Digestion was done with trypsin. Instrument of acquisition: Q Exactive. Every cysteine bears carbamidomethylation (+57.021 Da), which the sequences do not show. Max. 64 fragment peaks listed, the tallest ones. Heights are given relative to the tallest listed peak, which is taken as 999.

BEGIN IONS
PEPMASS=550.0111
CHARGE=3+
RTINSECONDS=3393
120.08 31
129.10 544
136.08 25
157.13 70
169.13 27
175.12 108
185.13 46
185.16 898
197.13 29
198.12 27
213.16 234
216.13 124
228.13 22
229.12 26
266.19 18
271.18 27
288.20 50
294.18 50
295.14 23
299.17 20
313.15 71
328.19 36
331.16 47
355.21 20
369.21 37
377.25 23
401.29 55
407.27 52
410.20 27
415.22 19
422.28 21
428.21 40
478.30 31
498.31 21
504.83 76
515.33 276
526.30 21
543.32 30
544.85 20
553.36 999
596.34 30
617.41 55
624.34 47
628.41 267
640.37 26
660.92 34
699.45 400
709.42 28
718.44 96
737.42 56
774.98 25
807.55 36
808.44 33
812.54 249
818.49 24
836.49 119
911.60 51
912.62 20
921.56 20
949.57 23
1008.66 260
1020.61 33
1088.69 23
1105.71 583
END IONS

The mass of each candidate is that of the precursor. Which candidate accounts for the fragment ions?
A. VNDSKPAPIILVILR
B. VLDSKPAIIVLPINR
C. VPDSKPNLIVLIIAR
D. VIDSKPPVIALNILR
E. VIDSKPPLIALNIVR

Best fit: D
Compare the matched b and y ions: 4 for A, 14 for B, 4 for C, 26 for D and 17 for E.

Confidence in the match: 99%
Peaks accounted for: 553.36: y10++, 185.16: a2+, 1105.71: y10+, 699.45: y6+, 515.33: y4+, 628.41: y5+, 1008.66: y9+, 812.54: y7+, 213.16: b2+, 216.13: internal SK, 836.49: b8+, 175.12: y1+, 718.44: y13++, 504.83: y9++, 313.15: internal DSK-H2O, 157.13: internal IA-CO, 737.42: b7+, 401.29: y3+, 617.41: y11++, 407.27: internal PPVI, 911.60: y8+, 288.20: y2+, 294.18: internal PPV, 331.16: internal DSK, 185.13: internal IA, 428.21: internal DSKP, 369.21: b7++, 328.19: b3+, 660.92: y12++, 1020.61: b10+, 478.30: internal PPVIA, 543.32: b5+, 197.13: internal PV, 709.42: y13-H2O++, 198.12: internal SK-H2O, 169.13: internal PV-CO, 271.18: y2-NH3+, 640.37: b6+, 229.12: internal ID, 774.98: y14++, 949.57: b9+, 1088.69: y10-NH3+, 228.13: internal LN, 422.28: internal KPPV, 498.31: y4-NH3+, 544.85: y10-NH3++, 912.62: y8+ isotope, 299.17: internal ALN, 415.22: b4+